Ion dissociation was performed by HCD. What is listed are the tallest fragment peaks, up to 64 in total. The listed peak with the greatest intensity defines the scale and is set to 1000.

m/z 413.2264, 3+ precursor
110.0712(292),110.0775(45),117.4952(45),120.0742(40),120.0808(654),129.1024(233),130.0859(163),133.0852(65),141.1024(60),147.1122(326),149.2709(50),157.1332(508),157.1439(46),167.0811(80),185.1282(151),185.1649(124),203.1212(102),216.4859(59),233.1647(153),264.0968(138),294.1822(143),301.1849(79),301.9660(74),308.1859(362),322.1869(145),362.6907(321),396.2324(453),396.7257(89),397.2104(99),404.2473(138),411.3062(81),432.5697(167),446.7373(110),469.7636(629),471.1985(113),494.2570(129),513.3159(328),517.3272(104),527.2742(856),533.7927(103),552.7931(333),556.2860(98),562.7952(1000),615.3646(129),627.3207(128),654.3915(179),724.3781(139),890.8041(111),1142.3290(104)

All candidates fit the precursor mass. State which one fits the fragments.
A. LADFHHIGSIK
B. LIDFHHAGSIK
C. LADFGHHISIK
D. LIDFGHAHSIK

Which one? A, LADFHHIGSIK. The number of matched b and y ions is 9 for A, 3 for B, 6 for C and 2 for D.

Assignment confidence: 0.99
Annotation: 110.0712: H immonium; 120.0808: F immonium; 129.1024: y1-H2O; 130.0859: y1-NH3; 147.1122: y1; 157.1332: a2; 185.1282: b2; 396.2324: y7 2+; 404.2473: y4; 469.7636: y8 2+; 471.1985: ADFH internal; 517.3272: y5; 527.2742: y9 2+; 562.7952: y10 2+; 654.3915: y6